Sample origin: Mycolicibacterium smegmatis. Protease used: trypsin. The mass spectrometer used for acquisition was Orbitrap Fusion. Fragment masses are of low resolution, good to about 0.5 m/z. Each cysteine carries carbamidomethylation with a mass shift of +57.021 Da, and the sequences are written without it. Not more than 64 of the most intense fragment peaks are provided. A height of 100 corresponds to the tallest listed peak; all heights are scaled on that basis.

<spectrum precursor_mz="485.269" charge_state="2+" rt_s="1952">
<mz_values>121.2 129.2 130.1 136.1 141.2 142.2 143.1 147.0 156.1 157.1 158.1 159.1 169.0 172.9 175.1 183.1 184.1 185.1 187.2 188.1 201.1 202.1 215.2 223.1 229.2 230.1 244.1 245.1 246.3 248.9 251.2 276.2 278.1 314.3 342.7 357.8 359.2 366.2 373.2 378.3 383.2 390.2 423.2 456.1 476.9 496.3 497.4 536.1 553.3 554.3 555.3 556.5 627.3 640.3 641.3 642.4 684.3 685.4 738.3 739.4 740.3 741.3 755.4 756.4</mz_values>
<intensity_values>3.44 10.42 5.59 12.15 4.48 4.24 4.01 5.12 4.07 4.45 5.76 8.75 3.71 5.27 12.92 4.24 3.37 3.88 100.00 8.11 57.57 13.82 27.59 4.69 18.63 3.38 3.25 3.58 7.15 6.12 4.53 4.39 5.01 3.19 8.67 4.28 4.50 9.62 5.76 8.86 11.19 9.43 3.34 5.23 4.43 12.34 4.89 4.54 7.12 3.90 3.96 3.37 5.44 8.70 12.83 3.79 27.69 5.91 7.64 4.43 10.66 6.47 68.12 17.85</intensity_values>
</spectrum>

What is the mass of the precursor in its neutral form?
The calculation (m/z − 1.00728) × 2 returns 968.523 Da.

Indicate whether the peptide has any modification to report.
Nope.

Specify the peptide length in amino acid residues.
Residues: 9.

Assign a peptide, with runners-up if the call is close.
{"TLAGMLHAR": "99%"}

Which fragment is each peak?
157.1 is y1-18 | 158.1 is y1-17 | 175.1 is y1 | 187.2 is a2 | 215.2 is b2 | 229.2 is y2-17 | 246.3 is y2 | 342.7 is y6^2+ | 366.2 is y3-17 | 378.3 is y7^2+ | 383.2 is y3 | 456.1 is b5-18 | 496.3 is y4 | 497.4 is y4 iso1 | 627.3 is y5 | 684.3 is y6 | 685.4 is y6 iso1 | 755.4 is y7 | 756.4 is y7 iso1

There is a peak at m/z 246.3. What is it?
For m/z 246.3, the assignment is y2: the last 2 residues (AR), charge 1+.

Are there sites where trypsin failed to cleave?
Zero.

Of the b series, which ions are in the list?
b2.

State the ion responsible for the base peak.
m/z 187.2 is labelled a2, which refers to the first 2 residues (TL), charge 1+, minus CO.